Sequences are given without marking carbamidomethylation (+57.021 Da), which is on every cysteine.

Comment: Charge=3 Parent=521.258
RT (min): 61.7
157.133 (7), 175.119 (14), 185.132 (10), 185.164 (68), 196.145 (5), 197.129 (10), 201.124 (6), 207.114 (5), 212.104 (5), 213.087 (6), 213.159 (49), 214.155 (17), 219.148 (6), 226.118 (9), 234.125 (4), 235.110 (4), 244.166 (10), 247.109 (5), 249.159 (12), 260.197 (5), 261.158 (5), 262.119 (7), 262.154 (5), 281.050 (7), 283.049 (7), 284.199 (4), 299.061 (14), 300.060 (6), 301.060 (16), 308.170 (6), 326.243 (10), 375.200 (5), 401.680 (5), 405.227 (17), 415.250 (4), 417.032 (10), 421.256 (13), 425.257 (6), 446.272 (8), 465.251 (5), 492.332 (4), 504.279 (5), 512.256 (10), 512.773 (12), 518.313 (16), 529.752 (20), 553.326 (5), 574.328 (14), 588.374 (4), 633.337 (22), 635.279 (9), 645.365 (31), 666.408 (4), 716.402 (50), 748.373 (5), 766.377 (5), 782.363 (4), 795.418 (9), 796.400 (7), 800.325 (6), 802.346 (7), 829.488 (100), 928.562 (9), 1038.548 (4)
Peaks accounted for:
175.119: y1
405.227: y3
518.313: y4
633.337: y5
796.400: y6
766.377: b7
308.170: y5-H2O^2
465.251: b4-H2O
Rank 1: EKPQPDAYDIMVR 90%
Molecular formula: C68H108N18O22S; Cleavages seen: 5 of 12; Organism: Cricetulus griseus; Measured neutral mass: 1560.752 Da; Order not fixed by the main ion series: E1-A7, M11-V12
Likely also present: IVLAAQAISR, charge 2, m/z 521.32; its peaks: b2 213.159, b3 326.243, y4 446.272, y5 574.328, y6 645.365, y7 716.402, y8 829.488, y9 928.562

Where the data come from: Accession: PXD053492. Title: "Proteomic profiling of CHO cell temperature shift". Taxonomy: Cricetulus griseus. Recorded for this sample: strain: CHO-K1 (monoclonal antibody producing); material: cells; medium: SFM-II; treatment: temperature shift to 31 °C. The digest was prepared with trypsin. MS2 spectra: HCD, acquired on Orbitrap Eclipse.